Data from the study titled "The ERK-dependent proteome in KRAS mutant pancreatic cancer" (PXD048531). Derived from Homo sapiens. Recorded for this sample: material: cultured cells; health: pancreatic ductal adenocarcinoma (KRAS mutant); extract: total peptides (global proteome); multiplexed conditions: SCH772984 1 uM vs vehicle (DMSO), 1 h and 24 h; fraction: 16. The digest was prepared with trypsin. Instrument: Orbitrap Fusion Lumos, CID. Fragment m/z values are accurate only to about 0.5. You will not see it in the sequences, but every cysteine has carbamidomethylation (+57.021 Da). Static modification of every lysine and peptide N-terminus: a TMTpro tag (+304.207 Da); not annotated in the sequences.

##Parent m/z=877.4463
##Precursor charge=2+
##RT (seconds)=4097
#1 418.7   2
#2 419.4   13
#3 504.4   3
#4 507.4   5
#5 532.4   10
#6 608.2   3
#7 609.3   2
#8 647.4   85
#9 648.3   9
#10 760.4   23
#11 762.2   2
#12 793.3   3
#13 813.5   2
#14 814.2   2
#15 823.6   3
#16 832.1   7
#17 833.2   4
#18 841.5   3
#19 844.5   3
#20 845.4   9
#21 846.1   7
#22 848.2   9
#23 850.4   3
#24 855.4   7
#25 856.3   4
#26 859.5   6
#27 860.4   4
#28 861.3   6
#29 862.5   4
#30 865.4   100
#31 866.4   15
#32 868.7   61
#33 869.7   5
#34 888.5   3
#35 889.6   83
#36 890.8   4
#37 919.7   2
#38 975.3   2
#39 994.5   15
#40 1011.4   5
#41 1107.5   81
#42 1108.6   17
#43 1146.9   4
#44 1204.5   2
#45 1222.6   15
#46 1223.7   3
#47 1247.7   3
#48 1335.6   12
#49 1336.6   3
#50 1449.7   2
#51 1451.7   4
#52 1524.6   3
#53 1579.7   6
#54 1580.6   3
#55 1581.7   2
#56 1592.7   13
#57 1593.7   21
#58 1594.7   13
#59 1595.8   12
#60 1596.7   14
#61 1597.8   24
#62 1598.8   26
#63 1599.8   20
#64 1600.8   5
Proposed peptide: NLDLEPCTGFQR (confident, 99%)
Modified residues: only the fixed ones
Formula: C69[13C]7H121N19[15N]2O24S
Monoisotopic mass: 1752.8790 Da
Share of listed intensity explained: 68%
From protein: Poly(A)-specific ribonuclease PARN (PARN, O95453)
Taxon: Homo sapiens
Order not fixed by the main ion series: P6-C7, G9-F10
Labelled peaks: 865.4 -> y7+; 647.4 -> b3+; 889.6 -> b5+; 1107.5 -> y9+; 868.7 -> precursor-H2O++; 760.4 -> b4+; 1108.6 -> y9+ isotope; 1222.6 -> y10+; 994.5 -> y8+; 866.4 -> y7+ isotope; 419.4 -> b1+; 1335.6 -> y11+; 532.4 -> b2+; 648.3 -> b3+ isotope; 1579.7 -> b11+; 507.4 -> y4+; 1451.7 -> b10+; 1223.7 -> y10+ isotope; 608.2 -> y5+; 1580.6 -> b11+ isotope; 504.4 -> a2+; 1336.6 -> y11+ isotope; 1247.7 -> b8+; 1204.5 -> y10-H2O+